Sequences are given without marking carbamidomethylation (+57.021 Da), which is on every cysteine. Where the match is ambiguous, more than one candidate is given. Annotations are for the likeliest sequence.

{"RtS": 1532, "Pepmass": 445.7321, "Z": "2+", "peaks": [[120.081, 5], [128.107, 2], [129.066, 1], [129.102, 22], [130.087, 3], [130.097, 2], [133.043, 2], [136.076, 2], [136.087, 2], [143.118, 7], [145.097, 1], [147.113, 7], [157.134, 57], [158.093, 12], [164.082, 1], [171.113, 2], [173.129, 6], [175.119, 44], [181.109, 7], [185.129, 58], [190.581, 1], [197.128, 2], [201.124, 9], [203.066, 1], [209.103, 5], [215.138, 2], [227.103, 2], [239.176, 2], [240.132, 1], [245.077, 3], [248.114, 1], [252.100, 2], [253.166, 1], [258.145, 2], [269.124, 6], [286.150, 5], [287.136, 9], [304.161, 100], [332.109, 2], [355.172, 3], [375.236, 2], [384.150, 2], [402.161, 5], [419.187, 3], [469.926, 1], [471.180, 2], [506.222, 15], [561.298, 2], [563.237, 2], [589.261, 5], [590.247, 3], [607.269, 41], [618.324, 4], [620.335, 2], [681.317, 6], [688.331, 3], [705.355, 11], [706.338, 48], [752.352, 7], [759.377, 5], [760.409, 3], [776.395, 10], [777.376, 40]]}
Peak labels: 143.118 (int(AV-CO)), 157.134 (a2), 158.093 (y1-NH3), 171.113 (int(AV)), 173.129 (int(VT-CO)), 175.119 (y1), 185.129 (b2), 201.124 (int(VT)), 203.066 (int(SD)), 245.077 (int(DE)), 286.150 (y2-H2O), 287.136 (y2-NH3), 304.161 (y2), 332.109 (int(SDE)), 402.161 (y3-NH3), 419.187 (y3), 506.222 (y4), 589.261 (y5-H2O), 590.247 (y5-NH3), 607.269 (y5), 688.331 (y6-H2O), 706.338 (y6), 777.376 (y7)
Peptide call: IAVTSDER (secure, 99%)
Chemical formula: C36H63N11O15
Calculated mass: 889.4505 Da
Precursor mass error: -1.0 ppm
Explained intensity: 77%
Bond coverage: 7 of 7
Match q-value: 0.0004
Protein: Flagellar motor rotation protein B (motB, F7ITV4)
Protein's organism: Treponema denticola
Observed mass: 889.450 Da
Order taken from the database: none

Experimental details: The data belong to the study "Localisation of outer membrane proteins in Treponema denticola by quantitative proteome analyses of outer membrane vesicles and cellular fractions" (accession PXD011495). The sample material stems from Treponema denticola ATCC 35405. Conditions of this sample: strain: ATCC 35405. The protease used was trypsin. For these measurements the instrument was Q Exactive.